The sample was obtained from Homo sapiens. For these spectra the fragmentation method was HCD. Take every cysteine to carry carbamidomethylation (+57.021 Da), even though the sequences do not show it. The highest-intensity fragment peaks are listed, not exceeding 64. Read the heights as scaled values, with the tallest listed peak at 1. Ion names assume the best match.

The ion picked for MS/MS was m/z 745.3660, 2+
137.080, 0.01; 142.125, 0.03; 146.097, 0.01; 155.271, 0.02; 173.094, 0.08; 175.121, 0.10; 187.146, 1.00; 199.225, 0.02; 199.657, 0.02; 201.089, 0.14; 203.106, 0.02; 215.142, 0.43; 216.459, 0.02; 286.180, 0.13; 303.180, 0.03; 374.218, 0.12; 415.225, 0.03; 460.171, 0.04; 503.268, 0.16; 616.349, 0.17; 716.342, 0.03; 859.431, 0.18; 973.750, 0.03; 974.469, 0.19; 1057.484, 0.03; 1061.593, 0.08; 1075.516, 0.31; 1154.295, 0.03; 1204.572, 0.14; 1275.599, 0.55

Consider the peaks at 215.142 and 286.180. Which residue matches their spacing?
The spacing comes out at 71.038. That corresponds to alanine (A), residue mass 71.037.

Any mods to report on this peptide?
Yes, the peptide is modified: deamidation on N6.

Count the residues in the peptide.
The peptide is 13 residues long.

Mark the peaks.
y1 175.121
y2 303.180
y3 374.218
y4 503.268
y5 616.349
y7 859.431
y8 974.469
y9 1075.516
y11 1275.599
b2 215.142
b3 286.180
b4 415.225
a2 187.146
int. AE-CO 173.094
int. AE 201.089
int. ETN[Deamidated]N 460.171

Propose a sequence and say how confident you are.
TIAETN[Deamidated]NELEAQR (very likely, 95%)

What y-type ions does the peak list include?
y1, y2, y3, y4, y5, y7, y8, y9 and y11.

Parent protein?
Tektin-2 (TEKT2, Q9UIF3), residues 246 to 258.

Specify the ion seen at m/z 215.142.
It is b2 at m/z 215.142: the first 2 residues (TI), charge 1+.

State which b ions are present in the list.
b2, b3 and b4.